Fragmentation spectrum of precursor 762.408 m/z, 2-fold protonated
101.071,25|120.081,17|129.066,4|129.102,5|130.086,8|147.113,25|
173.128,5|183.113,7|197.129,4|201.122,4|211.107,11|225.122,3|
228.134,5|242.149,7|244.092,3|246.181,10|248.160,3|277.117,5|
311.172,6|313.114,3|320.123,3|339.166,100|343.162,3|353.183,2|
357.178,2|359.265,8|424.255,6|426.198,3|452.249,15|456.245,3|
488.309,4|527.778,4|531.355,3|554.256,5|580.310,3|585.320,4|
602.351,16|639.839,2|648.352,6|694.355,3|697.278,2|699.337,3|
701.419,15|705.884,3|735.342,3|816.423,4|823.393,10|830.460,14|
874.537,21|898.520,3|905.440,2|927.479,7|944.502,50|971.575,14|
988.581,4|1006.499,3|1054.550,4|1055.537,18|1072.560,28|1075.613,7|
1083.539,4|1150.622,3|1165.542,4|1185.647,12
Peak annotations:
101.07  imm(Q)
129.10  y1-H2O
130.09  y1-NH3
147.11  y1
183.11  a2
211.11  b2
228.13  internal-VQ
242.15  internal-QL
244.09  internal-NE
246.18  y2
311.17  a3
339.17  b3
343.16  internal-NEV
357.18  internal-NEL
359.27  y3
424.26  a4
452.25  b4
456.25  internal-VNEL
488.31  y4
527.78  y9-H2O++
580.31  b5
585.32  y5-NH3
602.35  y5
648.35  y11-H2O++
694.36  b6
701.42  y6
823.39  b7
830.46  y7
905.44  b8-NH3
927.48  y8-NH3
944.50  y8
1054.55  y9-H2O
1055.54  y9-NH3
1072.56  y9
1165.54  b10
1185.65  y10
Best hit: [Gln->pyro-Glu]-QVQLQNEVNELVK
Certainty: almost certain, 99%
Competing matches: none
Modifications: cyclisation to pyroglutamate on the N-terminus
Intensity explained: 76%
Observed mass: 1522.801 Da
Likely co-fragmented peptide: GDFESNPFVTAVLK (2+, m/z 762.39): b3 320.12, y8 874.54, y9 988.58, y10 1075.61

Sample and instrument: The peptides result from digestion with trypsin. These are HCD spectra acquired on Orbitrap Exploris 480.